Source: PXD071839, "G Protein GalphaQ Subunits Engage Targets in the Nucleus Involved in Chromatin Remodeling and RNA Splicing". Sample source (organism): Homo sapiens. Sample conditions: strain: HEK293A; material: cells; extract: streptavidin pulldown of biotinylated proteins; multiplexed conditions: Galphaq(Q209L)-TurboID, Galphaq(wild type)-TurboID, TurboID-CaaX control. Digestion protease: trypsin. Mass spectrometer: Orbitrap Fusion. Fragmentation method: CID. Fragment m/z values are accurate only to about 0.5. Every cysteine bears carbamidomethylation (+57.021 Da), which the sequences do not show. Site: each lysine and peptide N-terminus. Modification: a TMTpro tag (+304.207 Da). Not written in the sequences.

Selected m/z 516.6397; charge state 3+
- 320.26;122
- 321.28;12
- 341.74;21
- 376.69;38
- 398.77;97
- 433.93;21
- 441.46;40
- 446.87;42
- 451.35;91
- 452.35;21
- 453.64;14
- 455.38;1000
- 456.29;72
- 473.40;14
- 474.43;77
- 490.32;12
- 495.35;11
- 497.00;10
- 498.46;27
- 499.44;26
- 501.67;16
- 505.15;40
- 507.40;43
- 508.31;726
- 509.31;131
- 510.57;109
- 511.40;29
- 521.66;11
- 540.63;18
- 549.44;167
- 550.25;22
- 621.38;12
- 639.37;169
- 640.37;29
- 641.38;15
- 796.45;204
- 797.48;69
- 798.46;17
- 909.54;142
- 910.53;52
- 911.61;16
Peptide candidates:
1. TYLNLMGK [99%]
Elemental formula: C58[13C]14H120N12[15N]4O18S
Share of listed intensity explained: 84%
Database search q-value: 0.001
Species: Homo sapiens
Observed mass: 1546.897 Da
Order not shown by the fragments: T1-L3
Ions assigned:
  455.38 b5++
  508.31 y2
  796.45 b4
  639.37 y3
  549.44 b7++
  909.54 b5
  509.31 y2 isotope
  320.26 y3++
  510.57 precursor-H2O+++
  398.77 b4++
  451.35 y1
  797.48 b4 isotope
  910.53 b5 isotope
  376.69 y4++
  640.37 y3 isotope
  433.93 y5++
  452.35 y1 isotope